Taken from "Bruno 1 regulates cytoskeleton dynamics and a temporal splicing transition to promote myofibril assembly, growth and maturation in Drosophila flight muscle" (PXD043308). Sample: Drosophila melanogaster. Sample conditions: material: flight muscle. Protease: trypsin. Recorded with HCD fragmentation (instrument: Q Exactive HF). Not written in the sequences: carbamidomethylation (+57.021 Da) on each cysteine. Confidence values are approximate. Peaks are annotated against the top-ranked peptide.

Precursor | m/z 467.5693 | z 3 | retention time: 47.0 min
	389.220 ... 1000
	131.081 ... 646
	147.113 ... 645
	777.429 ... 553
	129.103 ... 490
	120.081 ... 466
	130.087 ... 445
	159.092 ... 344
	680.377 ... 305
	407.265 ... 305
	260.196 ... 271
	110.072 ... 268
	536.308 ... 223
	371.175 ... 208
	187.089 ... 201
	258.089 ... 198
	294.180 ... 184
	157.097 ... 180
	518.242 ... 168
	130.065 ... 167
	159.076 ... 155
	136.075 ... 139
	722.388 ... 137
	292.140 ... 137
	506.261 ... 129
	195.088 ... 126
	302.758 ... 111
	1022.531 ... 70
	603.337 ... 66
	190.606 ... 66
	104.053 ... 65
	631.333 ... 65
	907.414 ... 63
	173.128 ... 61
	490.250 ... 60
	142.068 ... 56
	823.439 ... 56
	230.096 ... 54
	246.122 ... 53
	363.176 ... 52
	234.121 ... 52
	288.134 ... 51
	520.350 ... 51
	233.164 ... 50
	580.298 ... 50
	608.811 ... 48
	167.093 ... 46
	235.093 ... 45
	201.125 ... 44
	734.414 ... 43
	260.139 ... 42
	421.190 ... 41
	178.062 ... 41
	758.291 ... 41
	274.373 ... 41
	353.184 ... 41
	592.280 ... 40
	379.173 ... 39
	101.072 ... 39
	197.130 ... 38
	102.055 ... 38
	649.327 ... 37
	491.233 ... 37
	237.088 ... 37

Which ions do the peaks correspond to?
imm Q at 101.07; imm E at 102.06; imm H at 110.07; imm F at 120.08; y1-18 at 129.10; y1-17 at 130.09; y1 at 147.11; a2 at 157.10; imm W at 159.09; y2 at 260.20; int(PGH) at 292.14; y5-17(2+) at 353.18; int(PGHA) at 363.18; b4 at 379.17; y3 at 407.27; int(PGHAQ) at 491.23; y4 at 536.31; y9(2+) at 580.30; int(PGHAQT) at 592.28; y10(2+) at 608.81; y5 at 722.39; y6 at 823.44; y8 at 1022.53

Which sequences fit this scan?
* SPGHAQTWEFLK (0.99)

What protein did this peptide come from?
Ubiquinone biosynthesis protein COQ9, mitochondrial (Coq9, Q8MKN0), residues 270 to 281.

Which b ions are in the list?
b4.

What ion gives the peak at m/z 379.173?
At m/z 379.173 the ion is b4, which denotes the first 4 residues (SPGH), charge 1+.